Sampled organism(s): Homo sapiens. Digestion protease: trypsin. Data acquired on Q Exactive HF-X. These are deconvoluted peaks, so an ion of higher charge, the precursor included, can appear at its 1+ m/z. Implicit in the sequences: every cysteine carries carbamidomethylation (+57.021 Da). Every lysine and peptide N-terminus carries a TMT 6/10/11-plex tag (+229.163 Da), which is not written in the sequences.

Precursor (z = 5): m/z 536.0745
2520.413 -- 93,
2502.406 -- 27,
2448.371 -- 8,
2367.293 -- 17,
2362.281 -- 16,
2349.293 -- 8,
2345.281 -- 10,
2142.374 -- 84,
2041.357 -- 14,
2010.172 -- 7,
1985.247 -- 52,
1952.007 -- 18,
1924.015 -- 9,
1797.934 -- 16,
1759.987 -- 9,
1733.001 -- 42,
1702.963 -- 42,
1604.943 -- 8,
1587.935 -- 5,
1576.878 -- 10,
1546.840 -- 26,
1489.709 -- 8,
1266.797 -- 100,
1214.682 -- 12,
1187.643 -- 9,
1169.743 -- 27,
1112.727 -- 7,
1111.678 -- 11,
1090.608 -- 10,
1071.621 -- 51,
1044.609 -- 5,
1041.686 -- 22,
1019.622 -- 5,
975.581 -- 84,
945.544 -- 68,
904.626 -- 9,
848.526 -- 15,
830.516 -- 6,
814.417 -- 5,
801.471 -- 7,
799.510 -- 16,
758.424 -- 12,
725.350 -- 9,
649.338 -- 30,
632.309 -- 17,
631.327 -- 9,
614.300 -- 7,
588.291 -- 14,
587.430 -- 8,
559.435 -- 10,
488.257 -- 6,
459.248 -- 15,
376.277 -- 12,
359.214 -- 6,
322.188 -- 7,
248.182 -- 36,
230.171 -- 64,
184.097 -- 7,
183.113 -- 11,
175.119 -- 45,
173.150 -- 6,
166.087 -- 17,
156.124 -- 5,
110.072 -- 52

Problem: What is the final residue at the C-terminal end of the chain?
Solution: R, arginine.

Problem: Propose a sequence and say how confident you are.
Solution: KPDSWDGNREPGPGHEHFR
Confidence: secure
Other possibilities: none

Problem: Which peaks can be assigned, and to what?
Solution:
m/z 110.07: imm(H)
m/z 175.12: y1
m/z 230.17: cleaved tag
m/z 322.19: y2
m/z 459.25: y3
m/z 559.44: a1
m/z 587.43: b1
m/z 588.29: y4
m/z 725.35: y5
m/z 799.51: b3
m/z 1187.64: b6
m/z 1489.71: y13
m/z 1797.93: b12
m/z 1924.02: a14
m/z 1952.01: b14

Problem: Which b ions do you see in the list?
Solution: b1, b3, b6, b12 and b14.